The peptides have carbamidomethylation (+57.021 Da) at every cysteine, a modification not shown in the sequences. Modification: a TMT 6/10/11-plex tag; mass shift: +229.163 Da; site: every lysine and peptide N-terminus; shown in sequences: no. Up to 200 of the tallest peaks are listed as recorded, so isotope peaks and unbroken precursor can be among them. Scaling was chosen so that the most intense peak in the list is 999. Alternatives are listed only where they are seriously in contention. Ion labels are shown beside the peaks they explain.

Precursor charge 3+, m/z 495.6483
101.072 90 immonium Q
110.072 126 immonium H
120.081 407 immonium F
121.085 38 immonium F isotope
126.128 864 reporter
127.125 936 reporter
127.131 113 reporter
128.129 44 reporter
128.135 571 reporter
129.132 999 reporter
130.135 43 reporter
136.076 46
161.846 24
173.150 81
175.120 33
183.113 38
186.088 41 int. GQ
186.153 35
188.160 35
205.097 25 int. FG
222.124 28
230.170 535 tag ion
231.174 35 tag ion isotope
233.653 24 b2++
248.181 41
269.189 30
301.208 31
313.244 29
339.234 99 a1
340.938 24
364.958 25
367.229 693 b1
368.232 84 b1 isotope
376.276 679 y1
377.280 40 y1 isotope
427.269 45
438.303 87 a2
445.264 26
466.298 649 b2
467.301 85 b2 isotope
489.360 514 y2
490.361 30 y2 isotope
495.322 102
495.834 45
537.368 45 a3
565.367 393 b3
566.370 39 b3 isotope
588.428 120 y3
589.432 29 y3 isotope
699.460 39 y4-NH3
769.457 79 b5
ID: HVVFGQVLK [confident, 99%]
Mods: only the fixed ones
Molecular formula: C65[13C]8H119N15[15N]2O15
Calculated mass: 1483.9281 Da
Mass error: -3.4 ppm
Cleavages seen: 7 of 8
Protein match: Peptidyl-prolyl cis-trans isomerase D (ppid, Q6IQL7)
Protein positions: 146-154
Taxon: Danio rerio
Neutral mass: 1483.923 Da
Order taken from the database: F4-G5

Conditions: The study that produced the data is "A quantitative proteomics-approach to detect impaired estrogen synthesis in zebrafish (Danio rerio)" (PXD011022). Sample: Danio rerio. For digestion, trypsin was used. Instrument: Q Exactive.